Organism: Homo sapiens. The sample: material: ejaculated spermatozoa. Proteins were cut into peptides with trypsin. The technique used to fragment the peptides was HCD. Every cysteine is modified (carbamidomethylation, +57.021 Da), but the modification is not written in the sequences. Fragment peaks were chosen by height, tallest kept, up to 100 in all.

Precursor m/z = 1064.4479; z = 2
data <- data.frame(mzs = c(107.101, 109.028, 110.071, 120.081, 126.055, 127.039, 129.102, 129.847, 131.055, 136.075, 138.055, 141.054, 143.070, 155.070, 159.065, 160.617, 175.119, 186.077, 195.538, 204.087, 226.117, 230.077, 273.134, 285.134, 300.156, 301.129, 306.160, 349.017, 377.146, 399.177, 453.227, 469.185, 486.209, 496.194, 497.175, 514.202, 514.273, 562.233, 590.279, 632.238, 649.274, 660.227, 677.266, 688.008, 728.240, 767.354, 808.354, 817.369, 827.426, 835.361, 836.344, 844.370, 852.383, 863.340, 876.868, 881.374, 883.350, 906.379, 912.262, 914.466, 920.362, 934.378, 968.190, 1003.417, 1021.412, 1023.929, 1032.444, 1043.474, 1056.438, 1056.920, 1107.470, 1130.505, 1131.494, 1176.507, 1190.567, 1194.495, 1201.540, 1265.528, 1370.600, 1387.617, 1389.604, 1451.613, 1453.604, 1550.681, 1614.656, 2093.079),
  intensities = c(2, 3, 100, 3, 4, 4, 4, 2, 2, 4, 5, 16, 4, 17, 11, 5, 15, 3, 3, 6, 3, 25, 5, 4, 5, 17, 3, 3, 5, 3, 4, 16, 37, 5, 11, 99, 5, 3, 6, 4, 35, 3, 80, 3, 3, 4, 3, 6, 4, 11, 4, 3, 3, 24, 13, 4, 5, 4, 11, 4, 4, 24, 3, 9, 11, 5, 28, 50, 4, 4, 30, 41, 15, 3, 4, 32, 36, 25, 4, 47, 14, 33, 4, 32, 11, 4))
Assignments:
175.119 y1+
306.160 y2+
453.227 y3+
590.279 y4+
881.374 y7+
1107.470 y9+
1194.495 y10+
1265.528 y11+
1451.613 y12+
1614.656 y13+
230.077 b2+
377.146 b3+
514.202 b4+
677.266 b5+
863.340 b6+
934.378 b7+
1021.412 b8+
817.369 y7-CH4SO+
1043.474 y9-CH4SO+
1130.505 y10-CH4SO+
1176.507 y10-H2O+
1201.540 y11-CH4SO+
1387.617 y12-CH4SO+
1550.681 y13-CH4SO+
496.194 b4-H2O+
497.175 b4-NH3+
1003.417 b8-H2O+
486.209 a4+
649.274 a5+
906.379 a7+
1032.444 precursor-CH4SO++
273.134 int(HY-CO)
285.134 int(FH)
301.129 int(HY)
399.177 int(NFH)
110.071 imm. H
120.081 imm. F
136.075 imm. Y
Assignment: DNFHYWASPEGSM[+15.9949]HFMR
Confidence: 0.99
Molecular formula: C95H126N26O27S2
Explained intensity: 77%
From protein: Calicin (CCIN, Q13939)
Precursor neutral mass: 2126.881 Da
Order not fixed by the main ion series: D1-N2, P9-E10, G11-M13